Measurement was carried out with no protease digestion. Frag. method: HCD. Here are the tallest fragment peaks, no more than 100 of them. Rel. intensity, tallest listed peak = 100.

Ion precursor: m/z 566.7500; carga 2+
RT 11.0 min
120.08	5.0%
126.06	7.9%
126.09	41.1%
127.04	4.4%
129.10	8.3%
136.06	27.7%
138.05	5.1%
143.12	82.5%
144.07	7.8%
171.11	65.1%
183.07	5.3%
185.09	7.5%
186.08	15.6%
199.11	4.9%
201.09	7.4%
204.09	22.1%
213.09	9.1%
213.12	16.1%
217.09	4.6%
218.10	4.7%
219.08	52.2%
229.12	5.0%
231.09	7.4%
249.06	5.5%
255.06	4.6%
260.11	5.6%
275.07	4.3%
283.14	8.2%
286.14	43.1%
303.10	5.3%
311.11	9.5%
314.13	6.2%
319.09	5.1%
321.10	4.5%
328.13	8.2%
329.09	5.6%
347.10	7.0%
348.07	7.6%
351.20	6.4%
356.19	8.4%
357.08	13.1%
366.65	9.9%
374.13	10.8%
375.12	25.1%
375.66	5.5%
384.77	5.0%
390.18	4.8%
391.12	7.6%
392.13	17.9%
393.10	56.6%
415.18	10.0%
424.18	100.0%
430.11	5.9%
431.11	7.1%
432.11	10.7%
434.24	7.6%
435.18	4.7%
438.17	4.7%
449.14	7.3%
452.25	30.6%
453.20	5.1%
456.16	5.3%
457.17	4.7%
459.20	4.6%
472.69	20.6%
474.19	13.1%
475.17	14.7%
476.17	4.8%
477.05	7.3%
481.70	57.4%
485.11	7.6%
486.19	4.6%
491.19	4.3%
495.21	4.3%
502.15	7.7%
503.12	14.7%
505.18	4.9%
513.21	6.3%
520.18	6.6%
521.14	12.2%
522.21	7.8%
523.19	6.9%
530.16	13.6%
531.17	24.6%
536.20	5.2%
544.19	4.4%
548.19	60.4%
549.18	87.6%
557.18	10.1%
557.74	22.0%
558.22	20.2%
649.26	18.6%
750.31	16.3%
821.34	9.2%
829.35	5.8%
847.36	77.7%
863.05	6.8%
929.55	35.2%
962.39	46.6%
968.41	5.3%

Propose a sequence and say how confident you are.
GIDPTGTYHGD
Confidence: secure

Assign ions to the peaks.
424.18 = y8²⁺ | 143.12 = a2 | 847.36 = y8 | 171.11 = b2 | 481.70 = y9²⁺ | 962.39 = y9 | 286.14 = b3 | 557.74 = precursor-H2O²⁺ | 472.69 = y9-H2O²⁺ | 649.26 = y6 | 750.31 = y7 | 415.18 = y8-H2O²⁺ | 366.65 = y7-H2O²⁺ | 328.13 = y3 | 314.13 = internal DPT | 829.35 = y8-H2O | 375.66 = y7²⁺ | 459.20 = internal GTYH | 491.19 = y4

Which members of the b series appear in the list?
b2 and b3.

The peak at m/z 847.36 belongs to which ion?
That peak, m/z 847.36, is y8: the last 8 residues (PTGTYHGD), charge 1+.

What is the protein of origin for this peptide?
Tubulin beta-4A chain (TUBB4A, P04350), residues 29 to 39 (shared; other genes: 2).